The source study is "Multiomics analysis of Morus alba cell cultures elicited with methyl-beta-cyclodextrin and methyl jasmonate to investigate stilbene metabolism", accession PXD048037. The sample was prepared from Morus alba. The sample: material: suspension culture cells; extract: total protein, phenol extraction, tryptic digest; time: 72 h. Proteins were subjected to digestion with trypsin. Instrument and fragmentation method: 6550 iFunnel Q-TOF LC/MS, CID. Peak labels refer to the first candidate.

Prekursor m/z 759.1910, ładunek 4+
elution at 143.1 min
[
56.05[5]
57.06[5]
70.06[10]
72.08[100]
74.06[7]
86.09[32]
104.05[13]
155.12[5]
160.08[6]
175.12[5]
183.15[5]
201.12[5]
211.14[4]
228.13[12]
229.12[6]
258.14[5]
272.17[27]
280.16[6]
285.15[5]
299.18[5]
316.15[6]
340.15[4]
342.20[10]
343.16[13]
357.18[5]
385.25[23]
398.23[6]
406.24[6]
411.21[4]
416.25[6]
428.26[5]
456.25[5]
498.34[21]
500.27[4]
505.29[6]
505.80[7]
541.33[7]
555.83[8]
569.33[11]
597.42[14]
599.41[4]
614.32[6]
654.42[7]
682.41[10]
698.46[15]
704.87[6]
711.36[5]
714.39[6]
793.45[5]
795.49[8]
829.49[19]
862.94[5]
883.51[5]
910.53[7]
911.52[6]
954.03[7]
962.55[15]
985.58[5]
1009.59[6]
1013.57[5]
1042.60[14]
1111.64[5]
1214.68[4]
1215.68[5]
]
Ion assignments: 175.12 is y1 | 272.17 is y2 | 385.25 is y3 | 498.34 is y4 | 597.42 is y5 | 698.46 is y6 | 829.49 is y7 | 985.58 is y9 | 1042.60 is y10 | 1214.68 is y12 | 962.55 is y19++ | 228.13 is b2 | 343.16 is b3 | 456.25 is b4 | 569.33 is b5 | 682.41 is b6 | 795.49 is b7 | 910.53 is b8 | 1009.59 is b9 | 911.52 is y8-NH3 | 954.03 is y19-NH3++ | 541.33 is a5 | 183.15 is internal-PL-CO | 211.14 is internal-PL | 229.12 is internal-DL | 316.15 is internal-DVT | 70.06 is P immonium | 72.08 is V immonium | 74.06 is T immonium | 86.09 is L/I immonium | 104.05 is M immonium | 1215.68 is y12 isotope
Candidate: VQDLLLLDVTPLSLGIETAGGVMTVLIPR - low or VQDLLLLDVTPLSLGLETAGGVMTVLIPR - low
Neutral mass: 3032.735 Da